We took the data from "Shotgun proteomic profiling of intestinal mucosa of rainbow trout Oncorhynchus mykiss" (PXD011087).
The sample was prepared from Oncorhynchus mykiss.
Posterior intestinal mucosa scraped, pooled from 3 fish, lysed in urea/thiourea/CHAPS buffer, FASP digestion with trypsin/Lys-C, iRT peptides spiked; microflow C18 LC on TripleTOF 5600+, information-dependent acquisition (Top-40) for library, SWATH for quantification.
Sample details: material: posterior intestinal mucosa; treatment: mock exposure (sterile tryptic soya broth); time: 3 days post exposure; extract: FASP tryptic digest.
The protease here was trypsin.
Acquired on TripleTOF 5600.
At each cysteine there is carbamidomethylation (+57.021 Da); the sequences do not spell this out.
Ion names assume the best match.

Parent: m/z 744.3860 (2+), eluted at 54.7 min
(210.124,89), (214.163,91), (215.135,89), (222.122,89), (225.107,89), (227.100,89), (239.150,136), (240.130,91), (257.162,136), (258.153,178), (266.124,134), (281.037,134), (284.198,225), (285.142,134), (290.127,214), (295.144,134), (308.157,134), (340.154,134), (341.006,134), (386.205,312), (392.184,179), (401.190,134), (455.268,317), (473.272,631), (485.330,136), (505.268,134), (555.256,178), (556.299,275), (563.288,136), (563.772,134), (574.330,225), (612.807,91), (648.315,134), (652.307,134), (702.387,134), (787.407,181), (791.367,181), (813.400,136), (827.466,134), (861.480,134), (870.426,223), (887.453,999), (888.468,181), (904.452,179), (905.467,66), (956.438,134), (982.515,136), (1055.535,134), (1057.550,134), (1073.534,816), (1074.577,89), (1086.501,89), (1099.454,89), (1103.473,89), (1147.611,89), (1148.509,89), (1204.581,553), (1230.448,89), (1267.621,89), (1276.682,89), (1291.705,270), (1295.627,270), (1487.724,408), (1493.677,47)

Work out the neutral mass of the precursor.
Neutral mass = 2 × (m/z − 1.00728) = 1486.757 Da.

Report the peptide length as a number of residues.
The peptide is 13 residues long.

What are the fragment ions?
473.272 -> y4; 574.330 -> y5; 702.387 -> y6; 887.453 -> y8; 1073.534 -> y9; 1204.581 -> y10; 284.198 -> b3; 257.162 -> y2-H2O; 455.268 -> y4-H2O; 556.299 -> y5-H2O; 813.400 -> y7-NH3; 870.426 -> y8-NH3; 1055.535 -> y9-H2O

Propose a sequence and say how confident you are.
LGIMWGQQTPTQK
Probability correct: 99%
Other possibilities: none

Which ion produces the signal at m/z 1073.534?
Peak at m/z 1073.534, assigned y9: the last 9 residues (WGQQTPTQK), charge 1+.